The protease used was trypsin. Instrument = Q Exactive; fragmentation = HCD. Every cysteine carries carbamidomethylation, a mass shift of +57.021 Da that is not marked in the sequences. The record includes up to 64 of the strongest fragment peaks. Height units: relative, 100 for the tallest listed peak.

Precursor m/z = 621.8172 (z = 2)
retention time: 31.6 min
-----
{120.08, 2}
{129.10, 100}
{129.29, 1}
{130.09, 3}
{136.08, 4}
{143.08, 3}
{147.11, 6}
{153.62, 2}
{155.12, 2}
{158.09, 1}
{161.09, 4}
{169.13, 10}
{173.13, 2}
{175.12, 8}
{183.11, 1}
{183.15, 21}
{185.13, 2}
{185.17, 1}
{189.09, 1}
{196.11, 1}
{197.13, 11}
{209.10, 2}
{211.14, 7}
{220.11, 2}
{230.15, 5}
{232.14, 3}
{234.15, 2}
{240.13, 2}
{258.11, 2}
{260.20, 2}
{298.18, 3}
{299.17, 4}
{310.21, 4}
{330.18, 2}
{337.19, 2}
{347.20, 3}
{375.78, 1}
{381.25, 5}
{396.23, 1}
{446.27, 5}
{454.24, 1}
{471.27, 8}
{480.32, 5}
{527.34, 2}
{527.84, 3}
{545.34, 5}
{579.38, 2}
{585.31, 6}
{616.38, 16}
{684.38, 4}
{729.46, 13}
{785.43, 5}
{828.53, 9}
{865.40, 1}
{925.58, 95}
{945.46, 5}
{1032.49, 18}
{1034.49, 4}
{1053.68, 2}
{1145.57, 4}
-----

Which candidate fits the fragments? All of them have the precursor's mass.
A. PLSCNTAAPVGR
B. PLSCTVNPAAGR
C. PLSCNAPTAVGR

B

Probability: 0.99
Assigned peaks: 183.15 [a2], 1032.49 [y10], 471.27 [y5], 175.12 [y1], 211.14 [b2], 585.31 [y6], 945.46 [y9], 785.43 [y8], 1145.57 [y11], 684.38 [y7], 298.18 [b3], 232.14 [y2], 240.13 [internal PAA], 454.24 [y5-17], 158.09 [y1-17]